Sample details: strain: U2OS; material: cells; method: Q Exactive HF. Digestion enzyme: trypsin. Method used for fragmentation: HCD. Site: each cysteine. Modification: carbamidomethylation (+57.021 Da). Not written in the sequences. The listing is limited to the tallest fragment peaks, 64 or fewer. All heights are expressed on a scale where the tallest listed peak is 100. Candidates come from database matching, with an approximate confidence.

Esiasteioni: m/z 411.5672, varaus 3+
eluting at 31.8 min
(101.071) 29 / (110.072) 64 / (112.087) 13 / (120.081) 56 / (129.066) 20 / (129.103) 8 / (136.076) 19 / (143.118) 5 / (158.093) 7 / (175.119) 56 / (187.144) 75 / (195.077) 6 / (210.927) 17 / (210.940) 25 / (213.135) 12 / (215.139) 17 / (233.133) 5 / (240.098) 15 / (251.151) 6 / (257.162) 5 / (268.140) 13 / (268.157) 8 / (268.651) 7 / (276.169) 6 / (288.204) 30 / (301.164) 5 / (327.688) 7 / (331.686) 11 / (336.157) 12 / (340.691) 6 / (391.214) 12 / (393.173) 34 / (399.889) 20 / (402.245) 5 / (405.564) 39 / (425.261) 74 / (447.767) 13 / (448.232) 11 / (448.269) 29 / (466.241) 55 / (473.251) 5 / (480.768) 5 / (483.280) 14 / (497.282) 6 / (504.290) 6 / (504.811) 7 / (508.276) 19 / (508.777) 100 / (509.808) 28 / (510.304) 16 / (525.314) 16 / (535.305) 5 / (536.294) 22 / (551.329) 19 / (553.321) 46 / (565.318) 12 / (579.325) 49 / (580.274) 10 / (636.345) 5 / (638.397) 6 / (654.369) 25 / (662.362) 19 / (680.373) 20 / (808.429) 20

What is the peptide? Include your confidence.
{"QSIHLTQHLR": "near certain"}

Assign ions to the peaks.
187.144 (internal LT-CO) | 425.261 (y3) | 110.072 (imm(H)) | 175.119 (y1) | 466.241 (b4) | 579.325 (b5) | 553.321 (y4) | 405.564 (p-H2O³⁺) | 288.204 (y2) | 101.071 (a1) | 654.369 (y5) | 536.294 (y4-NH3) | 808.429 (b7) | 680.373 (b6) | 551.329 (a5) | 662.362 (b6-H2O) | 215.139 (internal LT) | 112.087 (imm(R-NH3)) | 213.135 (y3²⁺) | 331.686 (b6-H2O²⁺) | 448.232 (b4-H2O) | 158.093 (y1-NH3) | 327.688 (y5²⁺) | 268.651 (y4-NH3²⁺) | 340.691 (b6²⁺) | 251.151 (internal IH) | 473.251 (b8²⁺)

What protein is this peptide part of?
Zinc finger protein 135 (ZNF135, P52742), residues 337 to 346.

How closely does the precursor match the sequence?
Since the calculated m/z is 411.5668, the error works out to +1.0 ppm.

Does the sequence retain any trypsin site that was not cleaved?
None present.